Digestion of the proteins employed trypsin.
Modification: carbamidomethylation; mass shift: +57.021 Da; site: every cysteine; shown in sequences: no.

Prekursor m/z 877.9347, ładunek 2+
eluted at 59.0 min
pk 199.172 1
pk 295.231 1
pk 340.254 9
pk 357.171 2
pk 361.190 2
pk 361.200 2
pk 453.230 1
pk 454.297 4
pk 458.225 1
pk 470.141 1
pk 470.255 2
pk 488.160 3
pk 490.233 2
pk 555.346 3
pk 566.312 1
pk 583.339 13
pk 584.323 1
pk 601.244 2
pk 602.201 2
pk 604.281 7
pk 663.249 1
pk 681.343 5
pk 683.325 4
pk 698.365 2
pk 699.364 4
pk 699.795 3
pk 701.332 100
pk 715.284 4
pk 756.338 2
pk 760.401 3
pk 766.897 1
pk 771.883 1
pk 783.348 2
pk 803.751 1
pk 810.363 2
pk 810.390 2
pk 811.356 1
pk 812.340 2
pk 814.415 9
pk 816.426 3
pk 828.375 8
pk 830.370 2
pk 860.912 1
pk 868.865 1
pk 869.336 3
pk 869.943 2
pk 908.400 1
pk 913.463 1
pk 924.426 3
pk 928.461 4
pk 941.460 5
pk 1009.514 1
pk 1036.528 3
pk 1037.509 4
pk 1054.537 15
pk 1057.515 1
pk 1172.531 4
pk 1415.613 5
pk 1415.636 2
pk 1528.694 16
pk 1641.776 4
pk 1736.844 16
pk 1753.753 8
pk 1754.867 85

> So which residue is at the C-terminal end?
Arginine, written R.

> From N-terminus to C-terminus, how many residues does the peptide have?
14 amino acid residues.

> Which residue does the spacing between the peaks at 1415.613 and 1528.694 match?
The gap comes to 113.081. The residue that fits is leucine or isoleucine (L/I), residue mass 113.084.

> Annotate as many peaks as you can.
361.200 y2 +WR, 490.233 y3 +E, 604.281 y4 +N, 701.332 y5 +P, 814.415 y6 +I, 928.461 y7 +N, 1057.515 y8 +E, 1172.531 y9 +D, 1415.613 y11 +NE, 1528.694 y12 +L, 1641.776 y13 +L, 340.254 b3 +LLL, 454.297 b4 +N, 583.339 b5 +E, 698.365 b6 +D, 941.460 b8 +EN, 1054.537 b9 +I, 683.325 y5-H2O, 699.795 y11-NH3²⁺, 756.338 y12-NH3²⁺, 566.312 b5-NH3, 681.343 b6-NH3, 810.390 b7-NH3, 924.426 b8-NH3, 1036.528 b9-H2O, 1037.509 b9-NH3, 555.346 a5, 913.463 a8, 1754.867 precursor, 470.255 int(LLNE), 488.160 int(NEDE)

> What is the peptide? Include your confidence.
1) LLLNEDENIPNEWR	0.99